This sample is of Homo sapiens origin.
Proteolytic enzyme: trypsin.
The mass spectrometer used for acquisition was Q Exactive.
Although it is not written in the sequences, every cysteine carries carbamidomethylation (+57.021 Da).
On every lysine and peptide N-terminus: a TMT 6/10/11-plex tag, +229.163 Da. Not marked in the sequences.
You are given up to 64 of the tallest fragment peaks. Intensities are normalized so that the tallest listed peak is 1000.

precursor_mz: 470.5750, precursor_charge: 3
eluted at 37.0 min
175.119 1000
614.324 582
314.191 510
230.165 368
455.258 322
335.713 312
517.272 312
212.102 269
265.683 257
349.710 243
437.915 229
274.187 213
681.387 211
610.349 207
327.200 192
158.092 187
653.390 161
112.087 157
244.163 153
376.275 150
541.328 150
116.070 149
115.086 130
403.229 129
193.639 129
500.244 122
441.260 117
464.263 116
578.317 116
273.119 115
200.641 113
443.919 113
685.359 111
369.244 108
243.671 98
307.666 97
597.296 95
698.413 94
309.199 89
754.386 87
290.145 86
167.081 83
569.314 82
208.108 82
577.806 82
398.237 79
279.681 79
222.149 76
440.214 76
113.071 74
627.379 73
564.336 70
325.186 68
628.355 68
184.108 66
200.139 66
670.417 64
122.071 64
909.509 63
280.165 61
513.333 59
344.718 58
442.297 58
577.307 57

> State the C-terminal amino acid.
R, that is, arginine.

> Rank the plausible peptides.
RTAS[Phospho]APNLDR
Confidence in the match: confident, 99%
Runners-up: nothing close

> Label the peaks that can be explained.
175.119 y1; 290.145 y2; 403.229 y3; 517.272 y4; 614.324 y5; 307.666 y5²⁺; 685.359 y6; 193.639 b1²⁺; 244.163 b2²⁺; 279.681 b3²⁺; 158.092 y1-NH3; 273.119 y2-NH3; 500.244 y4-NH3; 597.296 y5-NH3; 754.386 y7-H3PO4; 541.328 b3-NH3; 627.379 b4-H3PO4; 314.191 b4-H3PO4²⁺; 698.413 b5-H3PO4; 349.710 b5-H3PO4²⁺; 398.237 b6-H3PO4²⁺; 909.509 b7-H3PO4; 455.258 b7-H3PO4²⁺; 569.314 b9-H3PO4²⁺; 437.915 precursor-H3PO4³⁺; 184.108 internal PN-CO; 212.102 internal PN; 325.186 internal PNL; 440.214 internal PNLD; 112.087 immonium R-NH3

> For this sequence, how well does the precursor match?
Compared with the calculated m/z (470.5748), the error amounts to +0.3 ppm.

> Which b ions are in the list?
b1, b2 and b3.